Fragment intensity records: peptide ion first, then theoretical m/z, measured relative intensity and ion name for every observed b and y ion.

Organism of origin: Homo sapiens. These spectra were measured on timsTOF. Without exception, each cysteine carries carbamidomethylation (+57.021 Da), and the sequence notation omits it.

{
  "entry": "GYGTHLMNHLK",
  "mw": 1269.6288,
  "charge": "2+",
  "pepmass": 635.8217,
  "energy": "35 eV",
  "ions": [[511.2987, 44, "y4"], [629.3042, 32, "b6"], [642.3392, 44, "y5"], [755.4233, 73, "y6"], [874.3876, 36, "b8"], [892.4822, 100, "y7"], [1050.5513, 50, "y9"]]
}

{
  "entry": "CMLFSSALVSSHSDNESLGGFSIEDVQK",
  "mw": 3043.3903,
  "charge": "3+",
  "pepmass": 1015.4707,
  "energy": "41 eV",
  "ions": [[292.0784, 70, "b2"], [374.2398, 43, "y3"], [405.1625, 100, "b3"], [489.2668, 29, "y4"], [552.2309, 20, "b4"], [618.3093, 28, "y5"], [639.2629, 39, "b5"], [660.8074, 67, "b12^2+"], [731.3934, 6, "y6"], [797.3320, 32, "b7"], [818.4254, 34, "y7"], [910.4161, 51, "b8"], [926.8956, 35, "b17^2+"], [931.4318, 16, "y17^2+"], [965.4938, 83, "y8"], [974.9478, 46, "y18^2+"], [983.4377, 82, "b18^2+"], [1009.4846, 54, "b9"], [1018.4638, 39, "y19^2+"], [1022.5153, 27, "y9"], [1067.9980, 54, "y20^2+"], [1079.5367, 43, "y10"], [1124.5400, 15, "y21^2+"], [1157.5094, 41, "b22^2+"], [1160.0586, 30, "y22^2+"], [1192.6208, 20, "y11"], [1247.0906, 6, "y24^2+"], [1279.6528, 22, "y12"], [1320.6075, 56, "b12"], [1320.6249, 24, "y25^2+"], [1377.1669, 65, "y26^2+"]]
}

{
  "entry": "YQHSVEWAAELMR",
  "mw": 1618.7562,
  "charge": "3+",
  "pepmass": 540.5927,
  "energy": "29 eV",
  "ions": [[548.2861, 92, "y4"], [619.3232, 81, "y5"], [690.3604, 100, "y6"], [744.3311, 75, "b6"], [930.4105, 57, "b7"]]
}

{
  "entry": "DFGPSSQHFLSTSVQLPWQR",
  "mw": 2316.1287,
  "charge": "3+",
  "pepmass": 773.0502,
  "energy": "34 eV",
  "ions": [[320.1241, 14, "b3"], [463.7640, 100, "y7^2+"], [489.2568, 11, "y3"], [586.3096, 40, "y4"], [591.2409, 17, "b6"], [602.2751, 25, "b11^2+"], [652.7990, 32, "b12^2+"], [699.3937, 57, "y5"], [745.8492, 24, "b14^2+"], [809.8784, 51, "b15^2+"], [827.4523, 22, "y6"], [866.4205, 37, "b16^2+"], [907.4708, 34, "y15^2+"], [926.5207, 15, "y7"], [999.5132, 35, "y17^2+"], [1013.5527, 19, "y8"], [1028.0239, 22, "y18^2+"], [1116.5109, 23, "b10"], [1314.7164, 16, "y11"]]
}

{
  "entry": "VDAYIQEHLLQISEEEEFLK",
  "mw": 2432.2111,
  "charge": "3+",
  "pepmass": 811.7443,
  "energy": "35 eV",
  "ions": [[535.2693, 52, "b9^2+"], [591.8113, 100, "b10^2+"], [655.8406, 28, "b11^2+"], [665.3505, 37, "y5"], [794.3931, 72, "y6"], [923.4357, 27, "y7"], [936.4729, 54, "y15^2+"], [956.4472, 43, "b8"], [993.0150, 43, "y16^2+"], [1010.4677, 47, "y8"], [1069.5312, 52, "b9"], [1074.5466, 55, "y17^2+"], [1110.0652, 69, "y18^2+"], [1167.5786, 46, "y19^2+"], [1182.6154, 21, "b10"], [1364.6943, 23, "y11"]]
}

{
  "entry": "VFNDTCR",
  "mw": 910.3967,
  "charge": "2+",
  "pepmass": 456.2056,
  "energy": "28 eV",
  "ions": [[335.1496, 19, "y2"], [436.1973, 30, "y3"], [551.2242, 65, "y4"], [665.2672, 100, "y5"], [812.3356, 52, "y6"]]
}

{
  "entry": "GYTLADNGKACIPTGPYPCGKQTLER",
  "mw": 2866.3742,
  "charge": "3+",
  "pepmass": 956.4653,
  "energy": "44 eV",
  "ions": [[496.2531, 86, "y8^2+"], [674.8375, 73, "y11^2+"], [703.3483, 100, "y12^2+"], [938.9559, 74, "y16^2+"], [991.4843, 73, "b10"], [1217.0861, 27, "y22^2+"]]
}

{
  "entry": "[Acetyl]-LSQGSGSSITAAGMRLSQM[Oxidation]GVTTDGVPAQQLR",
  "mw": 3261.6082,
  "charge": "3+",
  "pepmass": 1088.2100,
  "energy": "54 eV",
  "ions": [[288.2030, 38, "y2"], [572.2675, 27, "b6"], [1081.0463, 38, "y20^2+"], [1090.0277, 100, "b22^2+"], [1202.6072, 35, "y23^2+"], [1446.7188, 19, "y29^2+"]]
}

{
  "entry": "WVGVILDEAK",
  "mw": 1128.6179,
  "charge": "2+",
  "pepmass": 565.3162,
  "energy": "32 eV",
  "ions": [[343.1765, 43, "b3"], [462.2195, 38, "y4"], [575.3035, 23, "y5"], [688.3876, 44, "y6"], [787.4560, 49, "y7"], [844.4775, 100, "y8"], [943.5459, 15, "y9"]]
}

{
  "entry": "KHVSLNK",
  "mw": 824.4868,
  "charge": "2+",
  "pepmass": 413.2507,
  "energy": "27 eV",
  "ions": [[374.2398, 67, "y3"], [452.2616, 70, "b4"], [461.2718, 78, "y4"], [560.3402, 22, "y5"], [679.3886, 100, "b6"], [697.3992, 78, "y6"]]
}

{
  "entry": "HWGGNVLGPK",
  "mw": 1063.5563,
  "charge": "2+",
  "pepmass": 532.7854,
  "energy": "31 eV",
  "ions": [[244.1656, 100, "y2"], [301.1870, 88, "y3"], [324.1455, 51, "b2"], [414.2711, 34, "y4"], [552.2314, 66, "b5"], [627.3824, 55, "y6"], [651.2997, 48, "b6"], [684.4039, 43, "y7"], [741.4254, 89, "y8"], [764.3839, 50, "b7"], [821.4053, 80, "b8"], [927.5047, 26, "y9"]]
}

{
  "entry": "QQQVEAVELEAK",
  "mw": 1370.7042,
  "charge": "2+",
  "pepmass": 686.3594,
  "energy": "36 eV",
  "ions": [[257.1244, 74, "b2"], [347.1925, 59, "y3"], [385.1830, 44, "b3"], [460.2766, 39, "y4"], [589.3192, 16, "y5"], [613.2940, 27, "b5"], [684.3311, 8, "b6"], [688.3876, 42, "y6"], [759.4247, 66, "y7"], [888.4673, 100, "y8"], [912.4421, 17, "b8"], [987.5357, 44, "y9"], [1115.5942, 50, "y10"], [1243.6528, 24, "y11"]]
}

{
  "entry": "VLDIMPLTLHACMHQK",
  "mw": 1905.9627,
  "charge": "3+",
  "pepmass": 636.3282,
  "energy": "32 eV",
  "ions": [[328.1867, 70, "b3"], [412.2303, 45, "y3"], [563.2682, 70, "y9^2+"], [572.3112, 65, "b5"], [619.8102, 42, "y10^2+"], [668.3367, 88, "y11^2+"], [682.8569, 33, "b12^2+"], [703.3015, 44, "y5"], [733.8569, 50, "y12^2+"], [774.3386, 30, "y6"], [790.3989, 21, "y13^2+"], [847.9124, 49, "y14^2+"], [904.4544, 100, "y15^2+"], [911.3975, 12, "y7"], [1024.4816, 12, "y8"], [1125.5292, 22, "y9"], [1335.6660, 15, "y11"]]
}

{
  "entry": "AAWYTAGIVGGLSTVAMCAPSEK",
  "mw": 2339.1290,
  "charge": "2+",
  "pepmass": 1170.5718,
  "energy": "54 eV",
  "ions": [[329.1608, 72, "b3"], [363.1874, 61, "y3"], [460.2402, 100, "y4"], [492.2242, 52, "b4"], [531.2773, 52, "y5"], [593.2719, 97, "b5"], [664.3090, 69, "b6"], [691.3079, 56, "y6"], [721.3304, 98, "b7"], [822.3484, 10, "y7"], [834.4145, 70, "b8"], [893.3856, 76, "y8"], [933.4829, 38, "b9"], [990.5043, 65, "b10"], [992.4540, 23, "y9"], [1047.5258, 90, "b11"], [1180.5337, 57, "y11"], [1293.6177, 42, "y12"], [1350.6392, 47, "y13"], [1407.6606, 97, "y14"], [1506.7291, 28, "y15"], [1676.8346, 56, "y17"]]
}